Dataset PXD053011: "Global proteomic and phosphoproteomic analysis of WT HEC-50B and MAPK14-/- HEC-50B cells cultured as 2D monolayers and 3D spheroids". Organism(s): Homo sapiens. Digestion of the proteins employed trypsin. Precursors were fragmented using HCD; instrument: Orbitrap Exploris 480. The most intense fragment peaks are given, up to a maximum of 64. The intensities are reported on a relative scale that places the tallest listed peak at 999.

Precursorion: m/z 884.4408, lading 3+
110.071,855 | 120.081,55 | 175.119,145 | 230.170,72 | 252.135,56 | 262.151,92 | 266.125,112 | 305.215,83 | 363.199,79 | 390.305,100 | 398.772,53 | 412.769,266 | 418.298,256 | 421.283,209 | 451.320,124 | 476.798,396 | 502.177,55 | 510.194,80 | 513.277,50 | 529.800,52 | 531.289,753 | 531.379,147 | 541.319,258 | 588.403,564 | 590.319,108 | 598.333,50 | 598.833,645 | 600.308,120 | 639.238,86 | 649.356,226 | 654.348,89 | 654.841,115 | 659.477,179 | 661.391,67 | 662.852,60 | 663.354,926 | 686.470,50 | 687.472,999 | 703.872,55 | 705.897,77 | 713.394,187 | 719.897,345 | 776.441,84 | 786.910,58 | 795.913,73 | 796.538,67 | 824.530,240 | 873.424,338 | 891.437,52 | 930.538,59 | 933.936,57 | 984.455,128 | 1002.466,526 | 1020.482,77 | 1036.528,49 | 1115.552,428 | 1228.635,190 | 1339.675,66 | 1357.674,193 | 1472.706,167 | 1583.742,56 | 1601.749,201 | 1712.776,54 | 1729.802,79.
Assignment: [TMTpro]-IIGVHQEDELLEC[Carbamidomethyl]LS[Phospho]PATSR - firm
Modifications: a TMTpro tag on the N-terminus, carbamidomethylation on C13 and phosphorylation on S15 | Monoisotopic mass: 2650.2998 Da | Backbone bonds with an ion: 15 of 19 | Species: Homo sapiens | Observed mass: 2650.301 Da | Stretches of unproven order: E12-S15, P16-A17
Assignments:
| m/z | ion |
|---|---|
| 110.071 | imm. H |
| 175.119 | y1 |
| 262.151 | y2 |
| 266.125 | internal HQ |
| 305.215 | tag ion |
| 363.199 | y3 |
| 390.305 | a1 |
| 412.769 | b5^2+ |
| 418.298 | b1 |
| 476.798 | b6^2+ |
| 502.177 | internal QEDE |
| 510.194 | internal HQED |
| 513.277 | y5-H2O |
| 531.289 | y5 |
| 531.379 | b2 |
| 541.319 | b7^2+ |
| 588.403 | b3 |
| 590.319 | b8-NH3^2+ |
| 598.833 | b8^2+ |
| 600.308 | y6-H3PO4 |
| 654.348 | b9-H2O^2+ |
| 654.841 | b9-NH3^2+ |
| 659.477 | a4 |
| 663.354 | b9^2+ |
| 687.472 | b4 |
| 713.394 | y7-H3PO4 |
| 719.897 | b10^2+ |
| 776.441 | b11^2+ |
| 796.538 | a5 |
| 824.530 | b5 |
| 873.424 | y8-H3PO4 |
| 933.936 | y16-H3PO4^2+ |
| 1002.466 | y9-H3PO4 |
| 1115.552 | y10-H3PO4 |
| 1228.635 | y11-H3PO4 |
| 1357.674 | y12-H3PO4 |
| 1472.706 | y13-H3PO4 |
| 1601.749 | y14-H3PO4 |
| 1729.802 | y15-H3PO4 |